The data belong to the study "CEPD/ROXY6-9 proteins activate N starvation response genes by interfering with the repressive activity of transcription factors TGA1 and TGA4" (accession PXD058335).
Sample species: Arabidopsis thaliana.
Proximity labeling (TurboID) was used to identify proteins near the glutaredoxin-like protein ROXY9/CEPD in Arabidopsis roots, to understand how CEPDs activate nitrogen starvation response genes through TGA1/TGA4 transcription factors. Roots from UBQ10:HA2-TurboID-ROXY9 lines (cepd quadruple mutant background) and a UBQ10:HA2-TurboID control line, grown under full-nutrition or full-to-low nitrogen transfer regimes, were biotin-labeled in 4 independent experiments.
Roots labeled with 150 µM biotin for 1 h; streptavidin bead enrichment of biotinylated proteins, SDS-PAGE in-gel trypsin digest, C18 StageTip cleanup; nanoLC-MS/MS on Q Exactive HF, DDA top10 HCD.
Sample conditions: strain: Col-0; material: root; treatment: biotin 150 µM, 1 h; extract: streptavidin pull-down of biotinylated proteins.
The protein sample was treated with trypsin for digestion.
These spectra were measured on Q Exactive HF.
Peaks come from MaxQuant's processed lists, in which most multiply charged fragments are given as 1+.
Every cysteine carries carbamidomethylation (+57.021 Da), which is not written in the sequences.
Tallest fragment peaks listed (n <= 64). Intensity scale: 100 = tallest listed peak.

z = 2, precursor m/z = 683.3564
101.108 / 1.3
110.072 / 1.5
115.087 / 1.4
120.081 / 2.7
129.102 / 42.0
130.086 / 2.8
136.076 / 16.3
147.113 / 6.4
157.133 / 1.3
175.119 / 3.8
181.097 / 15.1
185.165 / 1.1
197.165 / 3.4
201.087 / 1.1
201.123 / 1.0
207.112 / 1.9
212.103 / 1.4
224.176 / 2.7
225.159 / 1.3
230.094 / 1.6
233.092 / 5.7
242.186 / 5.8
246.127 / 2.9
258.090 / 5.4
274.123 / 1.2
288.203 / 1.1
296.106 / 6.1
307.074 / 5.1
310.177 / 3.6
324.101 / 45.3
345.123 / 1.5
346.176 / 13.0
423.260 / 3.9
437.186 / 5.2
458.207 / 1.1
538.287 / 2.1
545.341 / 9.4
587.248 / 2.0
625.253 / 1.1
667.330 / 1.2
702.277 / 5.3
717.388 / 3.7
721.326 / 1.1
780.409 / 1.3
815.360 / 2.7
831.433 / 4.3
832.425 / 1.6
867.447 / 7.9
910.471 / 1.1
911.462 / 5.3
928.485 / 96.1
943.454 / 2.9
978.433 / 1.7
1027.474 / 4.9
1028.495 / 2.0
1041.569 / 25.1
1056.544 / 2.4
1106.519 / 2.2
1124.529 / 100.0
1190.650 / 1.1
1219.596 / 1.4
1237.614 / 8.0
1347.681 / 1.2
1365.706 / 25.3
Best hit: KLPCSLEDLYK, 99%
Calculated monoisotopic mass: 1364.7010 Da; Matched intensity: 47%; Backbone bonds with an ion: 10 of 10; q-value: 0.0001
Peaks accounted for: 101.108 a(1), 129.102 y(1)-H2O, 130.086 y(1)-NH3, 136.076 Imm-Y, 147.113 y(1), 224.176 b(2)-H2O, 225.159 b(2)-NH3, 242.186 b(2), 310.177 y(2), 345.123 int(PCS), 423.260 y(3), 458.207 int(LPCS), 538.287 y(4), 587.248 int(PCSLE), 667.330 y(5), 702.277 int(PCSLED), 780.409 y(6), 867.447 y(7), 943.454 b(8), 1027.474 y(8), 1056.544 b(9), 1106.519 y(9)-H2O, 1124.529 y(9), 1219.596 b(10), 1237.614 y(10), 1365.706 parent